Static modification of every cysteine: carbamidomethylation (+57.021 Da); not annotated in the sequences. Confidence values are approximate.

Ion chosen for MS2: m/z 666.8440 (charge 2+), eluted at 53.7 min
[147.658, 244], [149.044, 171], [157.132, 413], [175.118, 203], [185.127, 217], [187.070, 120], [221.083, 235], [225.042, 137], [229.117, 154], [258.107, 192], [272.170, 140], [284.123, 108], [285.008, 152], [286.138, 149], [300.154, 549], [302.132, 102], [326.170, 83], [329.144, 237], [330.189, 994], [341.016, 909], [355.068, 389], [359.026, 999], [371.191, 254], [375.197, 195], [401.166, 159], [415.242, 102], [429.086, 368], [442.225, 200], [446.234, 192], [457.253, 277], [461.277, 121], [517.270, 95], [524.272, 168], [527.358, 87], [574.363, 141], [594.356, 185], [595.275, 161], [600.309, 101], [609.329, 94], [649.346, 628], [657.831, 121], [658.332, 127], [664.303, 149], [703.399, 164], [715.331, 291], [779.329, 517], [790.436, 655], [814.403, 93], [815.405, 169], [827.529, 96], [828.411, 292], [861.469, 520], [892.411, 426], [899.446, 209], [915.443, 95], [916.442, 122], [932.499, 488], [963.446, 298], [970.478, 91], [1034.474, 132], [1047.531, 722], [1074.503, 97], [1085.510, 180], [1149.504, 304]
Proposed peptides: {"DGIDAASEIASKR": "confident, 99%"}
Mods: none
Molecular formula: C54H93N17O22
Monoisotopic mass: 1331.6681 Da
Bond coverage: 9 of 12
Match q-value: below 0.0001
Species: Mycobacterium tuberculosis
Residues whose order the peaks leave open: G2-I3, A10-K12
Labelled peaks:
[147.658, 244] "?", [149.044, 171] "?", [157.132, 413] "?", [175.118, 203] "y_1", [185.127, 217] "?", [187.070, 120] "?", [221.083, 235] "?", [225.042, 137] "?", [229.117, 154] "?", [258.107, 192] "int. DAA", [272.170, 140] "?", [284.123, 108] "?", [285.008, 152] "?", [286.138, 149] "b_3", [300.154, 549] "int. IDA", [302.132, 102] "?", [326.170, 83] "?", [329.144, 237] "?", [330.189, 994] "?", [341.016, 909] "?", [355.068, 389] "?", [359.026, 999] "?", [371.191, 254] "int. IDAA", [375.197, 195] "?", [401.166, 159] "b_4", [415.242, 102] "?", [429.086, 368] "?", [442.225, 200] "?", [446.234, 192] "?", [457.253, 277] "?", [461.277, 121] "y_4", [517.270, 95] "?", [524.272, 168] "y_10^2", [527.358, 87] "?", [574.363, 141] "y_5", [594.356, 185] "?", [595.275, 161] "?", [600.309, 101] "y_12-18^2", [609.329, 94] "y_12^2", [649.346, 628] "?", [657.831, 121] "p-18^2", [658.332, 127] "p-17^2", [664.303, 149] "?", [703.399, 164] "y_6", [715.331, 291] "?", [779.329, 517] "?", [790.436, 655] "y_7", [814.403, 93] "?", [815.405, 169] "?", [827.529, 96] "?", [828.411, 292] "?", [861.469, 520] "y_8", [892.411, 426] "?", [899.446, 209] "?", [915.443, 95] "?", [916.442, 122] "?", [932.499, 488] "y_9", [963.446, 298] "?", [970.478, 91] "?", [1034.474, 132] "?", [1047.531, 722] "y_10", [1074.503, 97] "?", [1085.510, 180] "?", [1149.504, 304] "?"

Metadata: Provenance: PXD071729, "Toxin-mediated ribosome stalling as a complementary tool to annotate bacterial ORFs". The sample originates from Mycobacterium tuberculosis H37Rv. Proteins were digested with trypsin. The spectra were recorded on Orbitrap Eclipse.